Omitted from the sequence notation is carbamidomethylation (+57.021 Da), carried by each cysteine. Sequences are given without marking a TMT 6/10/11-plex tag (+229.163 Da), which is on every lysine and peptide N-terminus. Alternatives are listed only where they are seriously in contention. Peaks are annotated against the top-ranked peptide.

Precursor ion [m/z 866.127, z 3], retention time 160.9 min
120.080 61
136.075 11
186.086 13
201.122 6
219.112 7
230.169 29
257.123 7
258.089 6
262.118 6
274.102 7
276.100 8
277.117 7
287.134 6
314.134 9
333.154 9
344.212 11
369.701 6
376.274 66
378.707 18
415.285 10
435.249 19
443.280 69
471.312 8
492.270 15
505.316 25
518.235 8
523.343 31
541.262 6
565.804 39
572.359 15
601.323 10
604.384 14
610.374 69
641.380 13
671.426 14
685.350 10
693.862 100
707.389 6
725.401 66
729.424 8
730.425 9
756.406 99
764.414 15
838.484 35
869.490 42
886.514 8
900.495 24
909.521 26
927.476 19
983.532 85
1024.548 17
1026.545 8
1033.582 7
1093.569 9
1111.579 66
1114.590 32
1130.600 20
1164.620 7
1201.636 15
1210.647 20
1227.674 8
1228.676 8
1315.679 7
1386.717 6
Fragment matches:
| m/z | ion |
|---|---|
| 376.274 | y1+ |
| 523.343 | y2+ |
| 610.374 | y3+ |
| 725.401 | y4+ |
| 838.484 | y5+ |
| 909.521 | y6+ |
| 1024.548 | y7+ |
| 1111.579 | y8+ |
| 1210.647 | y9+ |
| 344.212 | b1+ |
| 443.280 | b2+ |
| 641.380 | b4+ |
| 756.406 | b5+ |
| 869.490 | b6+ |
| 983.532 | b7+ |
| 1130.600 | b8+ |
| 1201.636 | b9+ |
| 1315.679 | b10+ |
| 1386.717 | b11+ |
| 707.389 | y4-H2O+ |
| 1093.569 | y8-H2O+ |
| 415.285 | a2+ |
| 186.086 | int. AN |
| 219.112 | int. FA |
| 257.123 | int. ANA |
| 262.118 | int. NF |
| 274.102 | int. SDA |
| 314.134 | int. PTD |
| 333.154 | int. NFA |
| 541.262 | int. PTDIN |
| 120.080 | Imm-F |
| 230.169 | whole tag |
Putative peptide: NVPTDINFANAVSDALDSFK, probability 0.99
Modified residues: only the fixed ones | Elemental formula: C110[13C]8H184N26[15N]2O37 | Share of listed intensity explained: 65% | Neutral mass: 2595.359 Da | Order not fixed by the main ion series: P3-T4

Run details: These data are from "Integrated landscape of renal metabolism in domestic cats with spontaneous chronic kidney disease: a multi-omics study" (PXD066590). Origin (species): Felis catus. Conditions of this sample: material: kidney cortex. The proteins had been digested by trypsin. Recorded on Orbitrap Fusion Lumos.